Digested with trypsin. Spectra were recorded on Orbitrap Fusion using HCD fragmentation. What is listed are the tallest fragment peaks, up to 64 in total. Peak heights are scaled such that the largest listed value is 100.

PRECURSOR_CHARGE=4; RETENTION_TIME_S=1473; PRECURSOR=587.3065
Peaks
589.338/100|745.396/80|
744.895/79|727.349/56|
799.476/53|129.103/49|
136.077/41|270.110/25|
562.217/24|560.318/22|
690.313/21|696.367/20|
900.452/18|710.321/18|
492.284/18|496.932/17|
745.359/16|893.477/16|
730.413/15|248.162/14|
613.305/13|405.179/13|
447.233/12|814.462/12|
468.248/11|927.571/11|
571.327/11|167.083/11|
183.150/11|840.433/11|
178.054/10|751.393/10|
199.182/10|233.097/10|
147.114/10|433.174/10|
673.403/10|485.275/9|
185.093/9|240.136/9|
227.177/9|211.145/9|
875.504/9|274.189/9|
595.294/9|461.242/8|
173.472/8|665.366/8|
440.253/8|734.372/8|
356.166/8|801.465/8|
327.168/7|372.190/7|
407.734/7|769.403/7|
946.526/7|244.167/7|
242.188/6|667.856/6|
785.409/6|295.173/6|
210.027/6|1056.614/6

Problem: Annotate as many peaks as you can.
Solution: 147.114 is y1 +K, 248.162 is y2 +T, 492.284 is y4 +PF, 589.338 is y5 +P, 295.173 is y5^2+, 799.476 is y7 +PL, 927.571 is y8 +K, 1056.614 is y9 +E, 667.856 is y11^2+ +DY, 696.367 is y12^2+ +G, 744.895 is y13^2+ +P, 496.932 is y13^3+, 745.359 is b6, 129.103 is y1-H2O, 571.327 is y5-H2O, 356.166 is b3-H2O, 613.305 is b5-H2O, 727.349 is b6-H2O, 840.433 is b7-H2O, 233.097 is a2, 183.150 is int LP-CO, 211.145 is int LP, 242.188 is int LK, 270.110 is int PGD, 372.190 is int KEN, 433.174 is int PGDY, 485.275 is int LKEN, 562.217 is int PGDYE, 690.313 is int PGDYEK, 136.077 is Y immonium, 745.396 is y13^2+ M+1

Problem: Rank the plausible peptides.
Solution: EMLKENLPGDYEKPLPPFTK (99%)

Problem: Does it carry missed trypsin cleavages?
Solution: 1 found, after K4.